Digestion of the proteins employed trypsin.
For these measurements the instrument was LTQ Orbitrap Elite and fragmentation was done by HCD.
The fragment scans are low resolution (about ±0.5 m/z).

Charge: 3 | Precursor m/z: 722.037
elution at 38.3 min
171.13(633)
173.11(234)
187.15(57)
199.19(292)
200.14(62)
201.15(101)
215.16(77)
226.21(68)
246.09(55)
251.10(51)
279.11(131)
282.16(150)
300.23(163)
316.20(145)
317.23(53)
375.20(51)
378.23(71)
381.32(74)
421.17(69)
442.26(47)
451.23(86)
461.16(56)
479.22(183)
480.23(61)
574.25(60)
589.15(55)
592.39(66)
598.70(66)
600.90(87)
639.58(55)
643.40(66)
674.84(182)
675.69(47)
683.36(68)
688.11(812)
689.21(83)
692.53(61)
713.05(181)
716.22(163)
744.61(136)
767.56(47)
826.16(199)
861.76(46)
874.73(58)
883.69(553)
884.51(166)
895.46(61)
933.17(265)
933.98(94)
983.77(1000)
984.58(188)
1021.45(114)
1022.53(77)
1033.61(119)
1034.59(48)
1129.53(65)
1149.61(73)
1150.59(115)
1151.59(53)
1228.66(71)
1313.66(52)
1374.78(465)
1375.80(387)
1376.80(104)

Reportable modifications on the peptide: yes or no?
No, nothing to report.

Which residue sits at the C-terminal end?
K (lysine).

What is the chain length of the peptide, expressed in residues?
Number of residues: 18.

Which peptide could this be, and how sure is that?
{"VVTVDYIPKDNNYYYAVK": "99%"}

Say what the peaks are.
y2+ (246.09); y5+ (643.40); y9+ (1149.61); y10++ (639.58); y11+ (1374.78); y11++ (688.11); y12++ (744.61); y13++ (826.16); y14++ (883.69); y15++ (933.17); y16++ (983.77); b2+ (199.19); b3+ (300.23); b3-H2O+ (282.16); b4-H2O+ (381.32); a2+ (171.13); p-H2O+++ (716.22); y11+ isotope (1375.80)

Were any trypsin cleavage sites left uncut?
1: after K9.

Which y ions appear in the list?
y2, y5, y9, y10, y11, y12, y13, y14, y15 and y16.

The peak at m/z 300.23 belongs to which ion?
m/z 300.23 represents b3+, namely the first 3 residues (VVT), charge 1+.